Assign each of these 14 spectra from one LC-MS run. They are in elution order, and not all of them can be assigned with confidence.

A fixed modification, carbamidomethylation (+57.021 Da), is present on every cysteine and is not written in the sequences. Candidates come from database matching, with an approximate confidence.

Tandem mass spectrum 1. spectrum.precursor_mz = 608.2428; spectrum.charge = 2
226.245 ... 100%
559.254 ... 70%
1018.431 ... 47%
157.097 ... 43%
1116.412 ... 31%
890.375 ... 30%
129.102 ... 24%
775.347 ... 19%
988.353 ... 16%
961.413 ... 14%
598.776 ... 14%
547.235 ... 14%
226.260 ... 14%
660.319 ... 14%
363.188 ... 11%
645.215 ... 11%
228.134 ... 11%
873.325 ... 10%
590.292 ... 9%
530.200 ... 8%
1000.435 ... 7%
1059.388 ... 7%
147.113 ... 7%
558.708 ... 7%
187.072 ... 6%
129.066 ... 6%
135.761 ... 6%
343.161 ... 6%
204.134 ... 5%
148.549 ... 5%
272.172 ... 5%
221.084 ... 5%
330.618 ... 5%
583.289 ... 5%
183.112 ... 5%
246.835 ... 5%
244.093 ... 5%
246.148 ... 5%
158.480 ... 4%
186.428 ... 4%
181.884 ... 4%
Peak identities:
147.113 y1
363.188 y3
645.215 y5
873.325 y7
988.353 y8
1059.388 y9
530.200 y9²⁺
1116.412 y10
558.708 y10²⁺
157.097 b2
228.134 b3
343.161 b4
547.235 y5-H3PO4
660.319 y6-H3PO4
775.347 y7-H3PO4
890.375 y8-H3PO4
961.413 y9-H3PO4
1018.431 y10-H3PO4
129.102 a2
559.254 parent-H3PO4²⁺
129.066 int. GA
187.072 int. AD
244.093 int. GAD
Rank 1: VGADDLS(ph)DSEK
Confidence: highly likely, 95%
Other possibilities: none close
Monoisotopic mass: 1214.4704 Da
Explained intensity: 67%
Precursor neutral mass: 1214.471 Da

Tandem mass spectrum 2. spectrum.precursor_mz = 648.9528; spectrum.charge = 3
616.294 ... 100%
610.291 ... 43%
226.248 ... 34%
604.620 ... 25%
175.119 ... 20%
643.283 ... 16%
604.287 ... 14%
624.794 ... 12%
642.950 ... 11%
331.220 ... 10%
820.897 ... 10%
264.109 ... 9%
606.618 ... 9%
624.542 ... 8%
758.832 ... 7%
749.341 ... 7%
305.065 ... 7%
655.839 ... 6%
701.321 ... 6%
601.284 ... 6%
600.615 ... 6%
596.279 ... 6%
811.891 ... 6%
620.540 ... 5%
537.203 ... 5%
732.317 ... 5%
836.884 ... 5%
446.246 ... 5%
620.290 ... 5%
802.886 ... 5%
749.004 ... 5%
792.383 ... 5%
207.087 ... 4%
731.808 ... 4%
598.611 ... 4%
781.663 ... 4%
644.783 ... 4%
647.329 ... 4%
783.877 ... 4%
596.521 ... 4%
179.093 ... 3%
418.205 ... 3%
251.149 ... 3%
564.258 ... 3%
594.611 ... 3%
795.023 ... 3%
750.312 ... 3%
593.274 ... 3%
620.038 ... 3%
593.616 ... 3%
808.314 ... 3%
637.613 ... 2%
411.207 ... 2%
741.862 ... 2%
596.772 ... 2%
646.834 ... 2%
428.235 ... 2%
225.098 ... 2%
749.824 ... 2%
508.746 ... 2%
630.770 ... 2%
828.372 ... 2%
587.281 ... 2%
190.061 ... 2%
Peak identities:
175.119 y1
331.220 y2
446.246 y3
655.839 y10²⁺
741.862 y12²⁺
792.383 y13²⁺
820.897 y14²⁺
305.065 b2
750.312 b13²⁺
428.235 y3-H2O
646.834 y10-H2O²⁺
647.329 y10-NH3²⁺
783.877 y13-NH3²⁺
811.891 y14-H2O²⁺
207.087 b2-H3PO4
264.109 b3-H3PO4
537.203 b6-H3PO4
701.321 b13-H3PO4²⁺
758.832 b14-H3PO4²⁺
836.884 b15-H3PO4²⁺
616.294 parent-H3PO4³⁺
642.950 parent-H2O³⁺
643.283 parent-NH3³⁺
Rank 1: S(ph)HGTGDNWPRPVDDRR
Confidence: highly likely, 90%
Other possibilities: none close
Monoisotopic mass: 1943.8388 Da
Explained intensity: 48%
Precursor neutral mass: 1943.837 Da

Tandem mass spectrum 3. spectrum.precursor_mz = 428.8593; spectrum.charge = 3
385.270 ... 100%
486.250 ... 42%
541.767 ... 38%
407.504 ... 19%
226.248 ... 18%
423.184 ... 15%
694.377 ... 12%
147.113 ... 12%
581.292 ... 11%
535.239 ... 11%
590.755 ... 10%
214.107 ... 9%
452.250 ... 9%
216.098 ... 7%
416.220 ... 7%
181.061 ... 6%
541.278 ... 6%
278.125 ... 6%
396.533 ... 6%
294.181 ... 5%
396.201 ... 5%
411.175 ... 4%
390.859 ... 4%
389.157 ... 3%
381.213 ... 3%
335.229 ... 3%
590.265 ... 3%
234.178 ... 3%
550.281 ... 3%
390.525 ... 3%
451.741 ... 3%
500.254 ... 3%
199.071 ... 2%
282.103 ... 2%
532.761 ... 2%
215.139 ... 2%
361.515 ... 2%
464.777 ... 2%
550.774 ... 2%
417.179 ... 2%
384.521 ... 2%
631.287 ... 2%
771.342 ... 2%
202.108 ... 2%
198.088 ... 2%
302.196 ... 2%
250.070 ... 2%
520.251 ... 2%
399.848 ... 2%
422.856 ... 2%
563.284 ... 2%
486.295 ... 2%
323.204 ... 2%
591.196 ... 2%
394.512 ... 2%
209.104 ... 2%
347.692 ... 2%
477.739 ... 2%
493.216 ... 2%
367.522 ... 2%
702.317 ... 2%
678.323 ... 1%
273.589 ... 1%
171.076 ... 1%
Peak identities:
147.113 y1
294.181 y2
381.213 y3
452.250 y4
581.292 y5
694.377 y6
347.692 y6²⁺
416.220 y7²⁺
451.741 y8²⁺
535.239 y9²⁺
399.848 y10³⁺
216.098 b2
591.196 b5
563.284 y5-H2O
486.250 y9-H3PO4²⁺
550.281 y10-H3PO4²⁺
590.265 y10-H2O²⁺
590.755 y10-NH3²⁺
198.088 b2-H2O
199.071 b2-NH3
493.216 b5-H3PO4
396.201 parent-H3PO4³⁺
422.856 parent-H2O³⁺
423.184 parent-NH3³⁺
396.533 parent-H3PO4³⁺ iso1
Rank 1: SQS(ph)AHIEASFK
Confidence: almost certain, 99%
Other possibilities: none close
Monoisotopic mass: 1283.5547 Da
Explained intensity: 40%
Precursor neutral mass: 1283.556 Da

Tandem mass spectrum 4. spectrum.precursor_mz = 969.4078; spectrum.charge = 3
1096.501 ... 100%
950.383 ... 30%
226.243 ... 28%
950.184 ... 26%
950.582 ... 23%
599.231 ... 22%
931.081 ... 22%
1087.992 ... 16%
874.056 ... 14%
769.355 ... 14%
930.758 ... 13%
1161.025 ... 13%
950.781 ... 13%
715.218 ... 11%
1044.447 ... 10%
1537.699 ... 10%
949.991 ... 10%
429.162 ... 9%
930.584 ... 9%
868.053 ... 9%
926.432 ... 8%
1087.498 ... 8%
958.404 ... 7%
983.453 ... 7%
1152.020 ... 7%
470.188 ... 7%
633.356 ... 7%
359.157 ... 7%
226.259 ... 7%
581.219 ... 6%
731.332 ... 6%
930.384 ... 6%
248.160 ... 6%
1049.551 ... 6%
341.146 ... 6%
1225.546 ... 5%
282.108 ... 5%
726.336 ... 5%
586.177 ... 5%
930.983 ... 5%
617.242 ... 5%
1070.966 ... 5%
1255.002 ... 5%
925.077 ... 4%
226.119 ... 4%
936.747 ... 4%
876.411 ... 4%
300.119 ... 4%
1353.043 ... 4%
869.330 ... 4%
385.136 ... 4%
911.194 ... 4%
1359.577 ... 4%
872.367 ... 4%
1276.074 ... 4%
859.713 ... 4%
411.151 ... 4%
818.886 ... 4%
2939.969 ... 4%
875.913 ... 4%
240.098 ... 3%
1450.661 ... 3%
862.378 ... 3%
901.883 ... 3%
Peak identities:
248.160 y2
633.356 y5
1049.551 y9
1450.661 y13
1537.699 y14
769.355 y14²⁺
818.886 y15²⁺
875.913 y16²⁺
926.432 y17²⁺
983.453 y18²⁺
1096.501 y20²⁺
1161.025 y21²⁺
1225.546 y22²⁺
1276.074 y23²⁺
1359.577 y24²⁺
586.177 b5
715.218 b6
1087.498 y20-H2O²⁺
1087.992 y20-NH3²⁺
1152.020 y21-H2O²⁺
359.157 b4-H3PO4
617.242 b6-H3PO4
936.747 parent-H3PO4³⁺
341.146 int. PEN
470.188 int. EPEN
876.411 y16²⁺ iso1
Rank 1: TSS(ph)TEEPENTNVSGDNDSTLDKQETK
Confidence: about even, 50%
Other possibilities: TS(ph)STEEPENTNVSGDNDSTLDKQETK (less likely, 25%); T(ph)SSTEEPENTNVSGDNDSTLDKQETK (less likely, 20%)
The peaks do not settle the modification site.
Precursor neutral mass: 2905.202 Da

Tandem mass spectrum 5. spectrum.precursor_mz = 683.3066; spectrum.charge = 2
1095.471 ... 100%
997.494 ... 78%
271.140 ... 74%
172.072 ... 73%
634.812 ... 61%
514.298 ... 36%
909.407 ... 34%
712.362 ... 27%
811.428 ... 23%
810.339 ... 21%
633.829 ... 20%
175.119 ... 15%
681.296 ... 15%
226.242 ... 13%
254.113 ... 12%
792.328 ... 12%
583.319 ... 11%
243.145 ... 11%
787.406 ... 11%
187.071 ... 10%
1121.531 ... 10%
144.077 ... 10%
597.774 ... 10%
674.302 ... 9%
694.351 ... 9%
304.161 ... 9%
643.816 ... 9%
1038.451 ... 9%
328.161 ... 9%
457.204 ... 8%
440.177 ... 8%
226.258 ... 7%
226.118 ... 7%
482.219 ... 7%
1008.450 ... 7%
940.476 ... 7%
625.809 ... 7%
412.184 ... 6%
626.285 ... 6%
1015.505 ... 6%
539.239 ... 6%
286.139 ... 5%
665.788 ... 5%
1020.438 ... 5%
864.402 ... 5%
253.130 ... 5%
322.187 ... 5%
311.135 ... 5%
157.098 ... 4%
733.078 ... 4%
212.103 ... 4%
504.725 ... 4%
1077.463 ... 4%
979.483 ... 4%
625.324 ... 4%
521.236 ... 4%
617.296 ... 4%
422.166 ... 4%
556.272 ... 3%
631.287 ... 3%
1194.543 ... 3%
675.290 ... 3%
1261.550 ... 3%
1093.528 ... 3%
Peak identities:
175.119 y1
304.161 y2
514.298 y4
681.296 y5
810.339 y6
909.407 y7
1038.451 y8
1095.471 y9
1194.543 y10
597.774 y10²⁺
626.285 y11²⁺
172.072 b2
271.140 b3
328.161 b4
457.204 b5
556.272 b6
583.319 y5-H3PO4
712.362 y6-H3PO4
792.328 y6-H2O
811.428 y7-H3PO4
940.476 y8-H3PO4
1020.438 y8-H2O
997.494 y9-H3PO4
1077.463 y9-H2O
253.130 b3-H2O
254.113 b3-NH3
311.135 b4-NH3
440.177 b5-NH3
144.077 a2
243.145 a3
674.302 parent-H2O²⁺
157.098 int. GV
187.071 int. GE
286.139 int. VGE
Rank 1: NGVGEVES(ph)PIER
Confidence: almost certain, 99%
Other possibilities: none close
Monoisotopic mass: 1364.5973 Da
Explained intensity: 73%
Precursor neutral mass: 1364.599 Da

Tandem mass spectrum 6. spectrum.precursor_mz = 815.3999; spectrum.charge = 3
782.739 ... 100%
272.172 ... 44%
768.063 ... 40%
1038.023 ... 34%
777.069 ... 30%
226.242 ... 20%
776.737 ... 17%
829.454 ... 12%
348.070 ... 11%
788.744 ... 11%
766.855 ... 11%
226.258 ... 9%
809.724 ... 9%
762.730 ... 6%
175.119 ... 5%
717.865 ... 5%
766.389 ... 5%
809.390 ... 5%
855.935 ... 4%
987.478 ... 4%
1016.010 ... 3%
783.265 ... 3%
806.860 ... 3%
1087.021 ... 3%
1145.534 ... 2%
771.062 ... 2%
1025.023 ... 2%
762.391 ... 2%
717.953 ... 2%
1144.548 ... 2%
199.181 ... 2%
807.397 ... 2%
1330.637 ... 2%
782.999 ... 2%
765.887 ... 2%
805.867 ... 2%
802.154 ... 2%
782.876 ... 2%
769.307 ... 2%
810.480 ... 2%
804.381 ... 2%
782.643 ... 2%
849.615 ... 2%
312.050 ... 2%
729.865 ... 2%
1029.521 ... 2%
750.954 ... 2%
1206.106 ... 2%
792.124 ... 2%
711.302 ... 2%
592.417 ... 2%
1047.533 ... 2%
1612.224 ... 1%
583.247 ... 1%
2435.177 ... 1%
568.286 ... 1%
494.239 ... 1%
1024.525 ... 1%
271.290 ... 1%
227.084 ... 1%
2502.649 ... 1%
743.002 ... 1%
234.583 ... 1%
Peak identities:
175.119 y1
272.172 y2
987.478 y8
494.239 y8²⁺
1144.548 y20²⁺
855.935 b15²⁺
1087.021 b19²⁺
1038.023 b19-H3PO4²⁺
782.739 parent-H3PO4³⁺
809.390 parent-H2O³⁺
809.724 parent-NH3³⁺
Rank 1: RANCNLACLGAQKPRPPTS(ph)PR
Confidence: highly likely, 90%
Other possibilities: none close
Monoisotopic mass: 2443.1726 Da
Explained intensity: 45%
Precursor neutral mass: 2443.178 Da

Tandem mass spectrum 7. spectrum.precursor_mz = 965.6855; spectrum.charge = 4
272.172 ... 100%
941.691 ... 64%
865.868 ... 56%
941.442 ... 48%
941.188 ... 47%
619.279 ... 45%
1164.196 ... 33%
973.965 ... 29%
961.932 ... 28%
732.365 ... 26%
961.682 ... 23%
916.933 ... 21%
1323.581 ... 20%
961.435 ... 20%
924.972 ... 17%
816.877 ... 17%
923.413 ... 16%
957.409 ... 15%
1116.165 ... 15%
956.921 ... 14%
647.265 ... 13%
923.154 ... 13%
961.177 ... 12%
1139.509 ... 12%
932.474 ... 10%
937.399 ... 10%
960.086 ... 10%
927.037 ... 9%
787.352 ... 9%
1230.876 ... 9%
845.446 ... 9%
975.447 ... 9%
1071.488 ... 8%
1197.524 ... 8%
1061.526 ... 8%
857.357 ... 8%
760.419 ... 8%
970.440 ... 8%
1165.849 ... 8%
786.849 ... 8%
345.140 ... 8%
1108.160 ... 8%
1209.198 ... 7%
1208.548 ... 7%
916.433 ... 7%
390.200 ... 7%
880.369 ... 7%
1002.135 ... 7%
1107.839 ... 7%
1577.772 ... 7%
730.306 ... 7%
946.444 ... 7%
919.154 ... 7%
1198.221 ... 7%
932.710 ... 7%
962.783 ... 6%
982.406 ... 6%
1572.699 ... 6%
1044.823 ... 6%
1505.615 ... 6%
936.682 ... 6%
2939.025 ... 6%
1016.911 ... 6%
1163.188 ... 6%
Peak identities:
272.172 y2
973.965 y18²⁺
1139.509 y32³⁺
1163.188 y33³⁺
923.154 y35⁴⁺
957.409 b19²⁺
1002.135 b30³⁺
1044.823 b31³⁺
916.433 y17-H2O²⁺
924.972 y18-H3PO4²⁺
941.188 parent-H3PO4⁴⁺
961.177 parent-H2O⁴⁺
961.435 parent-NH3⁴⁺
345.140 int. SEQ
923.413 y35⁴⁺ iso1
941.442 parent-H3PO4⁴⁺ iso1
941.691 parent-H3PO4⁴⁺ iso2
961.682 parent-NH3⁴⁺ iso1
961.932 parent-NH3⁴⁺ iso2
Rank 1: VASDAADESEHSSEQGQGKPLANSLSSAHLQSMGT(ph)PR
Confidence: less likely, 35%
Other possibilities: VASDAADESEHSSEQGQGKPLANSLSSAHLQS(ph)MGTPR (less likely, 20%)
The peaks do not settle the modification site.
Precursor neutral mass: 3858.713 Da

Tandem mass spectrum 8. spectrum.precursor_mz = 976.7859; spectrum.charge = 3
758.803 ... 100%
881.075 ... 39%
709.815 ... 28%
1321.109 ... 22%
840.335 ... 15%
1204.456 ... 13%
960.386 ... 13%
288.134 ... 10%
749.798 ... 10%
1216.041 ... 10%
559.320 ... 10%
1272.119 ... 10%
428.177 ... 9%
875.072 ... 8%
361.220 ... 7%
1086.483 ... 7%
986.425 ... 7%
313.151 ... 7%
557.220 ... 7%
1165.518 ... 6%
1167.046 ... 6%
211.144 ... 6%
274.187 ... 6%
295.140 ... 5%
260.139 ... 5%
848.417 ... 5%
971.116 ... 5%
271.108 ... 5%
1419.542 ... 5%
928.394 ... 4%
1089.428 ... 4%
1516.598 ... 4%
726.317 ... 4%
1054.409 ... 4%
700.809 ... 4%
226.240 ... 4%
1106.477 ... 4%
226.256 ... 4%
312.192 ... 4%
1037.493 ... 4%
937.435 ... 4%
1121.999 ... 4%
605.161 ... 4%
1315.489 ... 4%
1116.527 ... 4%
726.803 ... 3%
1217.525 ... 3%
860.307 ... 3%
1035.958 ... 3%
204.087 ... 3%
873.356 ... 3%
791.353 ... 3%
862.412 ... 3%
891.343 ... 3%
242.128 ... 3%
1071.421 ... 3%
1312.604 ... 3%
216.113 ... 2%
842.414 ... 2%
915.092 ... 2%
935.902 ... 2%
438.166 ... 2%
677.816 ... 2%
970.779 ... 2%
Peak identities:
935.902 y17²⁺
986.425 y18²⁺
1035.958 y19²⁺
1086.483 y20²⁺
1121.999 y21²⁺
1165.518 y22²⁺
1216.041 y23²⁺
1321.109 y25²⁺
881.075 y25³⁺
288.134 b2
937.435 y18-H3PO4²⁺
1037.493 y20-H3PO4²⁺
1116.527 y22-H3PO4²⁺
1167.046 y23-H3PO4²⁺
1272.119 y25-H3PO4²⁺
1312.604 y25-NH3²⁺
260.139 a2
970.779 parent-H2O³⁺
971.116 parent-NH3³⁺
312.192 int. TPL
Rank 1: WTPLTSATVTASDANGSGETEES(ph)PKRR
Confidence: about even, 60%
Other possibilities: WTPLTSATVTAS(ph)DANGSGETEESPKRR (less likely, 10%); WTPLTSATVTASDANGS(ph)GETEESPKRR (less likely, 10%); WTPLTSATVTASDANGSGET(ph)EESPKRR (less likely, 5%)
The peaks do not settle the modification site.
Precursor neutral mass: 2927.336 Da

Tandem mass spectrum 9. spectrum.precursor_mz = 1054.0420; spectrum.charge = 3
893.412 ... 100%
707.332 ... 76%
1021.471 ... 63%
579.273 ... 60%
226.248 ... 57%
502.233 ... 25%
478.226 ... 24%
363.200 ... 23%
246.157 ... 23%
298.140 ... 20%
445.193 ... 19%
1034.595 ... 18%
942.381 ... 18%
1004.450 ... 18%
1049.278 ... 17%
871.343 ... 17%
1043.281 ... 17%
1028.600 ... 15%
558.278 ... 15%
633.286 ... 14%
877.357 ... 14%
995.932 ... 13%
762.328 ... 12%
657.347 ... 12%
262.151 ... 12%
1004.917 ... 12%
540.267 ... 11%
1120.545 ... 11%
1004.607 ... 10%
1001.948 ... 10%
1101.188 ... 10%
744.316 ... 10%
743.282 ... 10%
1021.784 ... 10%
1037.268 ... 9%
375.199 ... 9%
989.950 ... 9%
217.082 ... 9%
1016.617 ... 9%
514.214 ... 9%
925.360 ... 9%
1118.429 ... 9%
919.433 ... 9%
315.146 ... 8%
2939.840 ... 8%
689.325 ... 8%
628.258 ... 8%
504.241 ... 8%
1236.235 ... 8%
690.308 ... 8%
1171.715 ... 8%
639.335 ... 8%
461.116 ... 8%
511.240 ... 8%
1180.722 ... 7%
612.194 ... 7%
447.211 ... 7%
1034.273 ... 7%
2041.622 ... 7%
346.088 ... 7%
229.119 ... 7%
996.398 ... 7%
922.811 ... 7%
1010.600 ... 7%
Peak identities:
262.151 y2
363.200 y3
478.226 y4
579.273 y5
707.332 y6
893.412 y7
447.211 y7²⁺
1021.471 y8
511.240 y8²⁺
1120.545 y9
612.194 b5
689.325 y6-H2O
690.308 y6-NH3
1004.450 y8-NH3
502.233 y8-H2O²⁺
514.214 b5-H3PO4
628.258 b6-H3PO4
743.282 b7-H3PO4
871.343 b8-H3PO4
942.381 b9-H3PO4
217.082 int. TD
315.146 int. QW
346.088 int. DDD
445.193 int. LSDE
461.116 int. DDDD
Rank 1: S(ph)LSDENDQADS(ph)EEDDDDVQWQTDTSR
Confidence: about even, 50%
Other possibilities: SLS(ph)DENDQADS(ph)EEDDDDVQWQTDTSR (about even, 50%)
The peaks do not settle the modification site.
Precursor neutral mass: 3159.104 Da

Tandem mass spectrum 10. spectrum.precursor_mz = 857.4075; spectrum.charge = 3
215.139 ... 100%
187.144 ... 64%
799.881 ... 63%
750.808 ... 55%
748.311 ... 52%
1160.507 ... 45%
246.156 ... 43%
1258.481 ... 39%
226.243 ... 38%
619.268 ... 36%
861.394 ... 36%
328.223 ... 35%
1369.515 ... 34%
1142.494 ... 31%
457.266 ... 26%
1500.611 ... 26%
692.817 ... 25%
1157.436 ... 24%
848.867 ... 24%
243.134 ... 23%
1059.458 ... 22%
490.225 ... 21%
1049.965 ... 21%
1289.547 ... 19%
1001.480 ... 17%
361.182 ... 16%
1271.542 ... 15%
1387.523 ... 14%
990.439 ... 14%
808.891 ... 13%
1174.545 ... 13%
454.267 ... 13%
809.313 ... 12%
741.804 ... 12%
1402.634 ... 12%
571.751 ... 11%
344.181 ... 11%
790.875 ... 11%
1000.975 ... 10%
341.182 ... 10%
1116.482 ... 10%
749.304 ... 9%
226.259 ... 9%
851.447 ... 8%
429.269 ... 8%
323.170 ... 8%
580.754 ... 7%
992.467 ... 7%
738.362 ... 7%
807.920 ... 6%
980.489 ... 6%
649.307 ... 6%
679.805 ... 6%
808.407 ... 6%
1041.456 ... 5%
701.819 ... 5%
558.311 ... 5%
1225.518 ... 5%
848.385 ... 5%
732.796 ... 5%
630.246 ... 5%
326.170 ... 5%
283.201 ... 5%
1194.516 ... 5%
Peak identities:
649.307 y5
1194.516 y11
1049.965 y20²⁺
1000.975 y20-H3PO4²⁺
1041.456 y20-NH3²⁺
341.182 b4-H2O
454.267 b5-H2O
1001.480 y20-H3PO4²⁺ iso1
Rank 1: AVTSIPAIGATQS(ph)VGSSANEAM(ox)QQR
Confidence: less likely, 35%
Other possibilities: AVTSIPAIGATQSVGSS(ph)ANEAM(ox)QQR (less likely, 10%); AVTSIPAIGAT(ph)QSVGSSANEAM(ox)QQR (less likely, 5%); AVTSIPAIGATQSVGS(ph)SANEAM(ox)QQR (less likely, 5%)
The peaks do not settle the modification site.
Precursor neutral mass: 2569.201 Da

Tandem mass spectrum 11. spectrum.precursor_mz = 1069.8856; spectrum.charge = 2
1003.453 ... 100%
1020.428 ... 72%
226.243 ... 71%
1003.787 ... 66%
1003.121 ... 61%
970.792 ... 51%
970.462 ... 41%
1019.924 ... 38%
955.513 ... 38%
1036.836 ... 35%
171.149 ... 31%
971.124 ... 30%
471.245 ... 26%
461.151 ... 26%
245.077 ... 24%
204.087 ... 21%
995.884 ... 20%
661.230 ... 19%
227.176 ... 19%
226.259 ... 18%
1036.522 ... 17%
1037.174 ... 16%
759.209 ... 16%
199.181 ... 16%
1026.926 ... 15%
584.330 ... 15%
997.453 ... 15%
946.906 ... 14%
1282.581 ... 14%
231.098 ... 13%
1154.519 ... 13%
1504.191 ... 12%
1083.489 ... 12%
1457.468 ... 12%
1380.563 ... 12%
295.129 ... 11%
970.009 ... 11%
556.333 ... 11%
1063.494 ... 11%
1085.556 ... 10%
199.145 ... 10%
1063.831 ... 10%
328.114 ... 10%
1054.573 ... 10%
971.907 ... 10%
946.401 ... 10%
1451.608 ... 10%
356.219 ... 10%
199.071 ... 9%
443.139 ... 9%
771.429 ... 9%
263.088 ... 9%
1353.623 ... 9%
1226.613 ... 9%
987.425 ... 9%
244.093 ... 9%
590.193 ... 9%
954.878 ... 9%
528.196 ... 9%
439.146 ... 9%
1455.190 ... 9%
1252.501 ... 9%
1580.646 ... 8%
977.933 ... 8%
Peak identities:
263.088 y2
759.209 y6
227.176 b2
356.219 b3
471.245 b4
584.330 b5
1252.501 b11
1380.563 b12
1451.608 b13
1580.646 b14
245.077 y2-H2O
461.151 y4-H3PO4
590.193 y5-H3PO4
661.230 y6-H3PO4
1457.468 y13-H3PO4
1083.489 b10-H3PO4
1154.519 b11-H3PO4
1282.581 b12-H3PO4
1353.623 b13-H3PO4
199.181 a2
556.333 a5
Rank 1: LLEDIGDES(ph)EAQAES(ph)EED
Confidence: almost certain, 99%
Other possibilities: none close
Monoisotopic mass: 2137.7501 Da
Explained intensity: 23%
Precursor neutral mass: 2137.757 Da

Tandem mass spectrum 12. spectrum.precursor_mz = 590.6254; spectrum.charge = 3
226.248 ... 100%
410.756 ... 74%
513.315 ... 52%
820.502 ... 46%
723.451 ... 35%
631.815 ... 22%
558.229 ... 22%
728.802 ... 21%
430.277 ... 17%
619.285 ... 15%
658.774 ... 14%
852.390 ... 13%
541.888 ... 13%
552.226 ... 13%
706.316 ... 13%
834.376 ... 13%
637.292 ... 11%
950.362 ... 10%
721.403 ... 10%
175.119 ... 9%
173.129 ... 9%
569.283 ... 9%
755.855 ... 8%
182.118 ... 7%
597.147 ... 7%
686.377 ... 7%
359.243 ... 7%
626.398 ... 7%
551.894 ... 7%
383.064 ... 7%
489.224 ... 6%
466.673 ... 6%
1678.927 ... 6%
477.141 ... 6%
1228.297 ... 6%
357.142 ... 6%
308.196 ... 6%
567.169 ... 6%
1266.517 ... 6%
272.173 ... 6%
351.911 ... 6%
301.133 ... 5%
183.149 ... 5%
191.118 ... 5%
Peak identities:
175.119 y1
513.315 y5
626.398 y6
723.451 y7
820.502 y8
410.756 y8²⁺
950.362 b8
721.403 y14-H3PO4²⁺
637.292 b6-H3PO4
852.390 b8-H3PO4
308.196 int. PPL
Rank 1: (ac)-STHSS(ph)ISQPPLPLAGR
Confidence: about even, 40%
Other possibilities: (ac)-STHS(ph)SISQPPLPLAGR (less likely, 35%); (ac)-STHSSIS(ph)QPPLPLAGR (less likely, 5%); (ac)-S(ph)THSSISQPPLPLAGR (less likely, 5%)
The peaks do not settle the modification site.
Precursor neutral mass: 1768.854 Da

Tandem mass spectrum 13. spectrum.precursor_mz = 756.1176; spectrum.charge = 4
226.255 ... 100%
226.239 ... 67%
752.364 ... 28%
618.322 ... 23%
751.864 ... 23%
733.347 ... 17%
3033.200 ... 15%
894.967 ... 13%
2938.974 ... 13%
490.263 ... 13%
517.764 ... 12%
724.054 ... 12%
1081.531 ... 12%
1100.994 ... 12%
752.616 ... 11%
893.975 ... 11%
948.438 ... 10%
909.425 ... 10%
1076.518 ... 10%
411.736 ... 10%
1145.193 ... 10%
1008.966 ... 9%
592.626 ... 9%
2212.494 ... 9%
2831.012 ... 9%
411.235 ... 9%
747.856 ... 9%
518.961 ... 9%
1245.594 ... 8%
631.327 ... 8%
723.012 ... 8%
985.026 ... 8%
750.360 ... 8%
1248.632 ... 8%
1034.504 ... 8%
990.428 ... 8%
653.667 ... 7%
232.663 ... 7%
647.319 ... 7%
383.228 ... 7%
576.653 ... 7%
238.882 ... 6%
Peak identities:
490.263 y4
618.322 y6
733.347 y7
948.438 y9
1100.994 y20²⁺
411.235 b9²⁺
653.667 b19³⁺
751.864 parent-NH3⁴⁺
Rank 1: GGKIGIAHSPAWFEAHDLADSQDGASIDR
Confidence: about even, 60%
Other possibilities: none close
Precursor neutral mass: 3020.441 Da

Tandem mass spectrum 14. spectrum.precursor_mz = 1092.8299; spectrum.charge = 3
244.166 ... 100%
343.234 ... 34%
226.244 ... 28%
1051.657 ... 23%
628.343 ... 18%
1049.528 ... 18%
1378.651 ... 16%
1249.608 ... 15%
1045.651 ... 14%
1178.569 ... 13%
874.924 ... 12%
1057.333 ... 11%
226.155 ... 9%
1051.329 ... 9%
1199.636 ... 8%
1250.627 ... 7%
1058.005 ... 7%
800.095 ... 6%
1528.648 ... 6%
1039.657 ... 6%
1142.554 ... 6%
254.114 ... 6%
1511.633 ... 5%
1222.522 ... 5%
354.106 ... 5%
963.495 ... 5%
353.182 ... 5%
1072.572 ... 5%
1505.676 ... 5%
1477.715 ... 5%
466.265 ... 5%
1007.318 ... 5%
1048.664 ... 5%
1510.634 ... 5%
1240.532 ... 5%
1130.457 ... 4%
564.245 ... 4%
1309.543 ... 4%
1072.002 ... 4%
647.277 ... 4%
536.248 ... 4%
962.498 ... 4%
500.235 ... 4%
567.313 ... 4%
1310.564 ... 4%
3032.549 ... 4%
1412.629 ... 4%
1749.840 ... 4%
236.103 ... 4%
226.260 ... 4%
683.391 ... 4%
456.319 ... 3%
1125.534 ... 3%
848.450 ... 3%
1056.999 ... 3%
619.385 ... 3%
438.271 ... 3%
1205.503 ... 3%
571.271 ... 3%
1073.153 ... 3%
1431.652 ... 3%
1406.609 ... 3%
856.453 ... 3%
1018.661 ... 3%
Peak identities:
244.166 y2
343.234 y3
456.319 y4
619.385 y5
848.450 y7
962.498 y8
1049.528 y9
1178.569 y10
1249.608 y11
1378.651 y12
1477.715 y13
874.924 y16²⁺
354.106 b3
564.245 b5
1240.532 b11
1528.648 b14
226.155 y2-H2O
353.182 b4-H3PO4
466.265 b5-H3PO4
567.313 b6-H3PO4
647.277 b6-H2O
1142.554 b11-H3PO4
1222.522 b11-H2O
1309.543 b12-H2O
1510.634 b14-H2O
536.248 a5
500.235 int. PSSVE
571.271 int. PSSVEA
1511.633 b14-H2O iso1
Rank 1: SVS(ph)PLTNCSTLSSNPSSVEAESNNDYIVPK
Confidence: more likely than not, 80%
Other possibilities: S(ph)VSPLTNCSTLSSNPSSVEAESNNDYIVPK (less likely, 15%)
The peaks do not settle the modification site.
Precursor neutral mass: 3275.468 Da

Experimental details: Derived from Arabidopsis thaliana. The sample: strain: Col-0; genotype: wild type; material: root; treatment: abscisic acid (ABA); dose: 50 µM; time: 0 min; extract: phosphopeptide enrichment (HAMMOC). Digestion was done with trypsin. Precursors were fragmented using HCD; instrument: Q Exactive.